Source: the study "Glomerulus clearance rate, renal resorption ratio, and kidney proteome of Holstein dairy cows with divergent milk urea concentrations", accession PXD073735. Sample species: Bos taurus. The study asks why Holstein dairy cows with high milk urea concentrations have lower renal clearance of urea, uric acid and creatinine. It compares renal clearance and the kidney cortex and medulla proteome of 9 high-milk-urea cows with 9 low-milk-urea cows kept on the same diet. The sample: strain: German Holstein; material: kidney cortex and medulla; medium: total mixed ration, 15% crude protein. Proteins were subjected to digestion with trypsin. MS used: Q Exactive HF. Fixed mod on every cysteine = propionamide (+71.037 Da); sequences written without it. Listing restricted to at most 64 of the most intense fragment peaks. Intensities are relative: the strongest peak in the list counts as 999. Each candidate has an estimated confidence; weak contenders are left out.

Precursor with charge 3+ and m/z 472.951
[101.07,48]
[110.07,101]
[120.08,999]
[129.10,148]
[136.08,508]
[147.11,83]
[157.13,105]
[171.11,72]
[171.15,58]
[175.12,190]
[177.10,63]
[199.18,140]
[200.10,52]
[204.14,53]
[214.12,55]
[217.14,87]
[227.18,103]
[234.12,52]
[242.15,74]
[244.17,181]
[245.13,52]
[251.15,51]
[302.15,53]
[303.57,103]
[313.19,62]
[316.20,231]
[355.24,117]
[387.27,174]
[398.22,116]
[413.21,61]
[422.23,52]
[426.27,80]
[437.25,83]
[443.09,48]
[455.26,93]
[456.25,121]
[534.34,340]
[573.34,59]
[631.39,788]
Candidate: ILQAVNFPFLVR
Confidence: confident
Mods: none; Share of listed intensity explained: 64%; Bond coverage: 7 of 11; Protein: cAMP-dependent protein kinase catalytic subunit beta (PRKACB, P05131); Location: 95-106; Precursor neutral mass: 1415.831 Da; Order taken from the database: V5-F7, L10-V11
Peaks accounted for: 101.07: imm Q; 120.08: imm F; 171.11: int(AV); 175.12: y1; 199.18: a2; 200.10: int(QA); 214.12: int(VN); 217.14: int(FP-28); 227.18: b2; 242.15: int(LQ); 245.13: int(FP); 313.19: int(LQA); 316.20: y5(2+); 355.24: b3; 387.27: y3; 413.21: int(QAVN); 426.27: b4; 534.34: y4; 631.39: y5